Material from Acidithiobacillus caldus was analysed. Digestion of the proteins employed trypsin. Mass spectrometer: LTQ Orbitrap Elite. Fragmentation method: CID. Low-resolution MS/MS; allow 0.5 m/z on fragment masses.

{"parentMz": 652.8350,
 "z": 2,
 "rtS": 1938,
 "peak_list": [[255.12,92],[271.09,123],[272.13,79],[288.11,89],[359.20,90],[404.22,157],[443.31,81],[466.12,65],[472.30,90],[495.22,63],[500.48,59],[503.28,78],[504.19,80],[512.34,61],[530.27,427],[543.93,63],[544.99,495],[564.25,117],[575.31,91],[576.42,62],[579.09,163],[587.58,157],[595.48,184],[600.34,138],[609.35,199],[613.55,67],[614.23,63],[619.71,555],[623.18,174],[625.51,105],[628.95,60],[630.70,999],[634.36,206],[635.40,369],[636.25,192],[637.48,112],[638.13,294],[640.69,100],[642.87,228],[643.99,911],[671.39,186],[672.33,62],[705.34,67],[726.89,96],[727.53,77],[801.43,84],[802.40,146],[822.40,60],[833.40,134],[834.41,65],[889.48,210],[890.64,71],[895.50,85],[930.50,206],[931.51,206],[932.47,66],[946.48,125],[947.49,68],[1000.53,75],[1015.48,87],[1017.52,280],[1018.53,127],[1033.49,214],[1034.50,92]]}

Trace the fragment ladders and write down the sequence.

The precursor m/z of 652.8350 at charge 2+ translates to a neutral mass of 1303.655 Da.

y series, C-terminal end first, starting from the mass of water plus a proton (19.018):
y(n) 359.20: +340.18 = a gap, not read here
y(n) 472.30: +113.10 = L/I
y(n) 600.34: +128.04 = K/Q
y(n) 671.39: +71.05 = A
y(n) 802.40: +131.01 = M
y(n) 889.48: +87.08 = S
y(n) 1017.52: +128.04 = K/Q
MH+ exceeds the last y ion by 287.14, corresponding to a gap, perhaps M + R, or T + W

Starting from a proton (1.007), the b series reads from the N-terminus:
b2 288.11: +287.10 = a gap, perhaps M + R, or T + W
b4 503.28: +215.17 = a gap, perhaps K/Q + S, or N + T
b5 634.36: +131.08 = M
b6 705.34: +70.98 = A
b7 833.40: +128.06 = K/Q
b8 946.48: +113.08 = L/I
b9 1033.49: +87.01 = S
Difference between MH+ less water and the last b ion: 253.16 = a gap, perhaps P + R

Result: [287.10](K/Q)SMA(K/Q)LS[253.16], incomplete where a mass is shown. Read L as L or I.

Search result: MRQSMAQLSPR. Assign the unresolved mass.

MR weighs 287.142, for the gap of 287.10.
PR weighs 253.154, for the gap of 253.16.
Total: 1303.649 Da calculated, 1303.655 Da from the precursor.

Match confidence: 99%
Peak assignments: y2-NH3 at 255.12, b2-NH3 at 271.09, b2 at 288.11, y3 at 359.20, y4 at 472.30, b4 at 503.28, y10^2 at 587.58, y5 at 600.34, b5 at 634.36, precursor-H2O^2 at 643.99, y6 at 671.39, y6 iso1 at 672.33, b6 at 705.34, y7 at 802.40, b7 at 833.40, b7 iso1 at 834.41, y8 at 889.48, y8 iso1 at 890.64, b8 at 946.48, b8 iso1 at 947.49, y9-NH3 at 1000.53, b9-H2O at 1015.48, y9 at 1017.52, y9 iso1 at 1018.53, b9 at 1033.49, b9 iso1 at 1034.50